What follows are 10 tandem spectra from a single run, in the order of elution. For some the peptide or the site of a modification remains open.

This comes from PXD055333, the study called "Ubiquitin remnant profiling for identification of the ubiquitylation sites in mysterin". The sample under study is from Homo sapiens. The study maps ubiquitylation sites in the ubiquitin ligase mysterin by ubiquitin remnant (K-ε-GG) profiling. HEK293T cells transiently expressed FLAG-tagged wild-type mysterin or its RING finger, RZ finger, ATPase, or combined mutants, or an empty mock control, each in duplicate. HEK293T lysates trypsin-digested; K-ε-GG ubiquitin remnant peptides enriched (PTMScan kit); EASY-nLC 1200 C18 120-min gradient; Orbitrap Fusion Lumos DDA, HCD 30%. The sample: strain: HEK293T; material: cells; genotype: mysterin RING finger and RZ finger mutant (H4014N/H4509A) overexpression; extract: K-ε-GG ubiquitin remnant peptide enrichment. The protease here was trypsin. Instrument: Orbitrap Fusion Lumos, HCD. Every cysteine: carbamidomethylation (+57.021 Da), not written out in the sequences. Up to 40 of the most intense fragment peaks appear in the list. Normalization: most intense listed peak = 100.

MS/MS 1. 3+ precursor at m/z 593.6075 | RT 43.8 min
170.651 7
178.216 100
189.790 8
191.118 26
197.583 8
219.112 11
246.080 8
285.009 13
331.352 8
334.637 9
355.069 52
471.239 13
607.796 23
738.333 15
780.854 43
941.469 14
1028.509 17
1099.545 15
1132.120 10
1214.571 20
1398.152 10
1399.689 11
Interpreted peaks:
941.469,y7
471.239,y7²⁺
1028.509,y8
1099.545,y9
1214.571,y10
607.796,y10²⁺
780.854,y13²⁺
219.112,b2
191.118,a2
Likeliest peptide: FASCVDASGGLK(gg)CHR [0.90]
Mods: a diglycine remnant of ubiquitin on K12 | Calculated monoisotopic mass: 1777.7988 Da | Share of listed intensity explained: 41% | Organism: Homo sapiens | Neutral mass: 1777.801 Da

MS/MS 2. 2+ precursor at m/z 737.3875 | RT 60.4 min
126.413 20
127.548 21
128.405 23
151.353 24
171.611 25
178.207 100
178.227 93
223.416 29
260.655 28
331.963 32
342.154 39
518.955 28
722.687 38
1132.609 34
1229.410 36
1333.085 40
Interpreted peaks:
1132.609,y10
342.154,b3
Likeliest peptide: GHFYMHAGSLLLK [0.60]
Neutral mass: 1472.760 Da

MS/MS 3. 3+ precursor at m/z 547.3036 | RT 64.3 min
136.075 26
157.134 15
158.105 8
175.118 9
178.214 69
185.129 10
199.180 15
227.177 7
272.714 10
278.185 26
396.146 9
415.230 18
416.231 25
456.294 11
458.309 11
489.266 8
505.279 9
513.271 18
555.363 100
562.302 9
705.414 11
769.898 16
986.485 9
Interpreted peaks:
175.118,y1
458.309,y4
555.363,y5
278.185,y5²⁺
185.129,b2
986.485,b8
157.134,a2
Likeliest peptide: IAIK(gg)NCDGVPALVR [0.90]
Mods: a diglycine remnant of ubiquitin on K4 | Calculated monoisotopic mass: 1638.8876 Da | Share of listed intensity explained: 40% | Organism: Homo sapiens | Neutral mass: 1638.889 Da

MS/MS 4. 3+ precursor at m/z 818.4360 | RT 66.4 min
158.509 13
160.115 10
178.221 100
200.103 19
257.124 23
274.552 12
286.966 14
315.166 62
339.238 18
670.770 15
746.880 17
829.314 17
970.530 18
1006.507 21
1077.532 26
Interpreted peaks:
315.166,y3
200.103,b2
257.124,b3
970.530,b18²⁺
Likeliest peptide: AQGWAPLK(gg)PLPPSAKDPAQAPQA [0.40]; or AQGWAPLKPLPPSAK(gg)DPAQAPQA [0.20]
Neutral mass: 2452.286 Da

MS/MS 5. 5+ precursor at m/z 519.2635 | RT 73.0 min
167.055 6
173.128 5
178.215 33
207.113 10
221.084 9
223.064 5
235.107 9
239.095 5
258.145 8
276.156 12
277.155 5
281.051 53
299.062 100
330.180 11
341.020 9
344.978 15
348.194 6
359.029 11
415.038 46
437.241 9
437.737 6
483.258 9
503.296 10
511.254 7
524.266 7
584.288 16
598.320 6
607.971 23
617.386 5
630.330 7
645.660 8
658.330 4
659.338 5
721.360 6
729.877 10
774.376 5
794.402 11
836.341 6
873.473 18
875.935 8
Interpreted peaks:
276.156,y2
873.473,y7
437.241,y7²⁺
729.877,y12²⁺
794.402,y13²⁺
875.935,y14²⁺
584.288,y14³⁺
607.971,y15³⁺
645.660,y16³⁺
235.107,b2
348.194,b3
511.254,b4
658.330,b5
258.145,y2-H2O
721.360,y12-NH3²⁺
330.180,b3-H2O
207.113,a2
630.330,a5
598.320,int(PKEKD)
Likeliest peptide: FSLYFLAYEDKNDIPKEKDEK [0.99]
Mods: none | Calculated monoisotopic mass: 2591.2795 Da | Share of listed intensity explained: 35% | Organism: Homo sapiens | Neutral mass: 2591.281 Da

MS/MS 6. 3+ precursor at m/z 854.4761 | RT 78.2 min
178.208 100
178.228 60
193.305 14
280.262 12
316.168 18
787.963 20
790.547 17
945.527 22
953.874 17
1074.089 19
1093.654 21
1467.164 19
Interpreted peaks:
1093.654,y9
787.963,y14²⁺
945.527,y17²⁺
1074.089,y20²⁺
316.168,b3
Likeliest peptide: MALVSGISLDPEAAIGVTK(gg)RPPPK [0.55]
Neutral mass: 2560.406 Da

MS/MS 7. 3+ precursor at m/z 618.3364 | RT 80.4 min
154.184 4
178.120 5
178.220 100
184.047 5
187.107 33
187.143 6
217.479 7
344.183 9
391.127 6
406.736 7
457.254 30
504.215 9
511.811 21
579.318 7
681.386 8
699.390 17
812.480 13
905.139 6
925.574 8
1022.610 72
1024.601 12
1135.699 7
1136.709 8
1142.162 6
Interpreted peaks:
457.254,y4
699.390,y5
812.480,y6
406.736,y6²⁺
925.574,y7
1022.610,y8
511.811,y8²⁺
1135.699,y9
187.107,a2
344.183,int(TEL)
391.127,int(CTE)
504.215,int(CTEL)
1136.709,y9 13C
Likeliest peptide: DVCTELLPLIK(gg)PQGR [0.90]
Mods: a diglycine remnant of ubiquitin on K11 | Calculated monoisotopic mass: 1851.9877 Da | Share of listed intensity explained: 59% | Organism: Homo sapiens | Neutral mass: 1851.987 Da

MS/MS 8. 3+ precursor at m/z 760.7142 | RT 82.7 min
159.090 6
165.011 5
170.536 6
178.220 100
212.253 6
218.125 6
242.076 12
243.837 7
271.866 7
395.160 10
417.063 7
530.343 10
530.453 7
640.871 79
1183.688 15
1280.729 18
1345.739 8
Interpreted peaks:
530.343,y3
1183.688,y9
1280.729,y10
640.871,y10²⁺
242.076,b3-H2O
159.090,Imm-W
Likeliest peptide: DSGYYWEVPPSEVQLLK(gg)R [0.60]
Neutral mass: 2279.121 Da

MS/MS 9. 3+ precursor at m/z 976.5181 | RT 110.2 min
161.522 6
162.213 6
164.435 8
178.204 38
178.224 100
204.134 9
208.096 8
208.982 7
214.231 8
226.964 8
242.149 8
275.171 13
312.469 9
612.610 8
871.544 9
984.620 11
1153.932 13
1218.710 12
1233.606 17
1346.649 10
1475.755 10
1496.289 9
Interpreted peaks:
204.134,y2
275.171,y3
871.544,y7
984.620,y8
1218.710,y10
1346.649,b13
Likeliest peptide: LPETELGEYSLGGYSISFLK(gg)QLIAGK [0.60]
Neutral mass: 2926.532 Da

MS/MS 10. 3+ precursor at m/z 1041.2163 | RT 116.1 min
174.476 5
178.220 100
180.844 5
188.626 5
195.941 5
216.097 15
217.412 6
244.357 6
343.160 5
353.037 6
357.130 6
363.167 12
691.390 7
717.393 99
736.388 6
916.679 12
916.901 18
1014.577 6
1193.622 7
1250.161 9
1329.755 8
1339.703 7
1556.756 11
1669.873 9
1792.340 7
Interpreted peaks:
717.393,y6
1329.755,y12
1193.622,y21²⁺
1250.161,y22²⁺
216.097,b2
363.167,b3
Likeliest peptide: TNFFLLLQAVNSHCFPAFLAIPPTQFK [0.60]
Neutral mass: 3120.627 Da